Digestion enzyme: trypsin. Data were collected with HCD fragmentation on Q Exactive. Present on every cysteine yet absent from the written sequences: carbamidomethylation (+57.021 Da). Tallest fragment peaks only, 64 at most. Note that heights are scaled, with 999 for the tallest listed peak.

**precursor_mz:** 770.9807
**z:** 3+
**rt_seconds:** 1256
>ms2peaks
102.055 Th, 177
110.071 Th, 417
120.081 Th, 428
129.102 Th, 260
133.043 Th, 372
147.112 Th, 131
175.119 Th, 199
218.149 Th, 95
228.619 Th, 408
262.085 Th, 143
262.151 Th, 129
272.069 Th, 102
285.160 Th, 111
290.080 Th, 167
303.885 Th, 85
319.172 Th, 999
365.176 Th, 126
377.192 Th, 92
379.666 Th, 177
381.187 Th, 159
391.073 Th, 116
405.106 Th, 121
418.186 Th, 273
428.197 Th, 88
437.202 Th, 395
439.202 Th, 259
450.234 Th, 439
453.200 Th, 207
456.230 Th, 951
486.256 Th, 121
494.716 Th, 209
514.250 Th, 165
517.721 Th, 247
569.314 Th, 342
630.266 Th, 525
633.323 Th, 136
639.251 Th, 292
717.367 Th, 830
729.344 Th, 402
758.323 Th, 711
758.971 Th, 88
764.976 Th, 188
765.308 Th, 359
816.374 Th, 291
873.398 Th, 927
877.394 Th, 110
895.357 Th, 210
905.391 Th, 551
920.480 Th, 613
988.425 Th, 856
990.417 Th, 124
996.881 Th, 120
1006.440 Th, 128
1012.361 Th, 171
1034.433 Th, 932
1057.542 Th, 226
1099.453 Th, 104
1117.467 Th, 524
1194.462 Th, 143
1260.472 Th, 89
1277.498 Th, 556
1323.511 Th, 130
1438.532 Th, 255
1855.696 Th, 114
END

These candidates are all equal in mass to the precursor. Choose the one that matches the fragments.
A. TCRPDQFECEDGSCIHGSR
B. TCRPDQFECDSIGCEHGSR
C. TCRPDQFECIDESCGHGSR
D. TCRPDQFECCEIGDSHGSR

A. Matches among the b and y ions: 31 for A, 20 for B, 20 for C and 20 for D.

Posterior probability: 99%
Explained peaks: E immonium at 102.055, H immonium at 110.071, F immonium at 120.081, C(cam) immonium at 133.043, y1 at 175.119, y4^2+ at 228.619, b2 at 262.085, y2 at 262.151, internal-EC-H2O at 272.069, y5^2+ at 285.160, internal-EC at 290.080, y3 at 319.172, y6^2+ at 365.176, b6^2+ at 379.666, internal-CED at 405.106, b3 at 418.186, y8-H2O^2+ at 428.197, y8^2+ at 437.202, y4-NH3 at 439.202, b7^2+ at 453.200, y4 at 456.230, y9^2+ at 494.716, b8^2+ at 517.721, y5 at 569.314, b5 at 630.266, y11^2+ at 639.251, y6 at 729.344, b6 at 758.323, p-H2O^3+ at 764.976, p-NH3^3+ at 765.308, y7 at 816.374, y8 at 873.398, a7 at 877.394, b7 at 905.391, y9 at 988.425, b16^2+ at 996.881, a8 at 1006.440, b8 at 1034.433, y10-H2O at 1099.453, y10 at 1117.467, b9 at 1194.462, y11-NH3 at 1260.472, y11 at 1277.498, b10 at 1323.511, b11 at 1438.532, b15 at 1855.696